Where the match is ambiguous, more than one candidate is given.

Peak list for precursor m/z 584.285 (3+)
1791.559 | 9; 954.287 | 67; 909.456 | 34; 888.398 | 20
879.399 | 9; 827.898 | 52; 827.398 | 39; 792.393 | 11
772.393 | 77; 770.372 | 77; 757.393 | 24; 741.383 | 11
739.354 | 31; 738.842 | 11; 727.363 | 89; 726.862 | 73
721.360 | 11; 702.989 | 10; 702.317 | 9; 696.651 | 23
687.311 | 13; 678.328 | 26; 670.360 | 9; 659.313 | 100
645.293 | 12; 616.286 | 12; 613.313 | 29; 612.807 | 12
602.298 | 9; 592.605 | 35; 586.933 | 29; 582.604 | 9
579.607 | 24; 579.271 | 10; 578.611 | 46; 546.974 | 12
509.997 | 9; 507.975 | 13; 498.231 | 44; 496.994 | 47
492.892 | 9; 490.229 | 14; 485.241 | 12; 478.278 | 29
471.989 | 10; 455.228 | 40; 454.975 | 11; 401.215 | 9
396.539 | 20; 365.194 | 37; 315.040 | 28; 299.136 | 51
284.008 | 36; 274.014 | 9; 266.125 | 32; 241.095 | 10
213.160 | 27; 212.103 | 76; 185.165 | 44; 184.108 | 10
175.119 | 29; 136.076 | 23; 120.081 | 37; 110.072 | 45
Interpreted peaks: 110.072 [imm H], 175.119 [y1], 184.108 [a2], 212.103 [b2], 299.136 [b3], 401.215 [y3], 455.228 [y8 2+], 490.229 [b9 2+], 498.231 [y4-NH3], 578.611 [parent-NH3 3+], 602.298 [y5], 612.807 [y11 2+], 659.313 [y6], 678.328 [y12 2+], 726.862 [y13 2+], 727.363 [y13 2+ isotope], 770.372 [y14 2+], 772.393 [y7], 827.398 [y15 2+], 827.898 [y15 2+ isotope], 909.456 [y8]
Top hit: PNSPMAMLHIGSNPER
ID confidence: very high, 99%
Mods: none
Explained intensity: 52%
Bonds covered: 11 of 15
Protein match: Transcription factor EB (TFEB, P19484)
Residues: 140-155
Taxon: Homo sapiens

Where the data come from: Sample: Homo sapiens. The experiment used HCD for fragmentation.